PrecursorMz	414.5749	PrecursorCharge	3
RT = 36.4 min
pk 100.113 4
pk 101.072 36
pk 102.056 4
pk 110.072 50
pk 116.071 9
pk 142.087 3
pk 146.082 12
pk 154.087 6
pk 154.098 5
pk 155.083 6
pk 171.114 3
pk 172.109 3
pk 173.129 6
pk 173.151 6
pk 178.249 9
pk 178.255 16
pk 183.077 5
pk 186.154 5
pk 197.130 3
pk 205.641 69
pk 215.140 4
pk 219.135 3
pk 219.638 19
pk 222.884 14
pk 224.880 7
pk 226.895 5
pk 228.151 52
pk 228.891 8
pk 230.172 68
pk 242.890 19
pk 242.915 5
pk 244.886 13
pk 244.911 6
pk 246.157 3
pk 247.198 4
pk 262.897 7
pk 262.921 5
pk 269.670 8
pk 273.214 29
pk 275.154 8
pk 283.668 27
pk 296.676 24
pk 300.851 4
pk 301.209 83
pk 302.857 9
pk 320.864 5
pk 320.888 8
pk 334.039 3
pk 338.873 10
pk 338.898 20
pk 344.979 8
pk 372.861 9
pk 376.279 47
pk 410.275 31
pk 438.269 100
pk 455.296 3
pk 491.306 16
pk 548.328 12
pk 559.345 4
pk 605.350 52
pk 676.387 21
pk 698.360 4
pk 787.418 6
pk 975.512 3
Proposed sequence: (tmt)-AHQAGGDK(tmt) (confidence 0.99)
Modifications: a TMT 6/10/11-plex tag on the N-terminus and a TMT 6/10/11-plex tag on K8
Formula: C47[13C]8H90N14[15N]2O16
Calculated monoisotopic mass: 1240.6930 Da
Mass error: +8.0 ppm
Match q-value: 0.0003
Protein: Ferredoxin (Dhaf_2795, B8FXA0)
Species: Desulfitobacterium hafniense
Peptide ends: one end was not made by the enzyme
Order not fixed by the main ion series: none
Matched peaks: {"376.279": "y1 +K(tmt)", "491.306": "y2 +D", "246.157": "y2(2+)", "548.328": "y3 +G", "605.350": "y4 +G", "676.387": "y5 +A", "301.209": "b1 +(tmt)-A", "438.269": "b2 +H", "219.638": "b2(2+)", "283.668": "b3(2+) +Q", "787.418": "y6-NH3", "275.154": "b3-NH3(2+)", "273.214": "a1", "410.275": "a2", "101.072": "immonium Q", "110.072": "immonium H", "230.172": "tag ion"}

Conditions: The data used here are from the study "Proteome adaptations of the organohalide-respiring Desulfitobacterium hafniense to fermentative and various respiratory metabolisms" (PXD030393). The sample was sourced from Desulfitobacterium hafniense DCB-2. Proteolysis: trypsin. Spectra were recorded on Orbitrap Fusion Lumos using HCD fragmentation.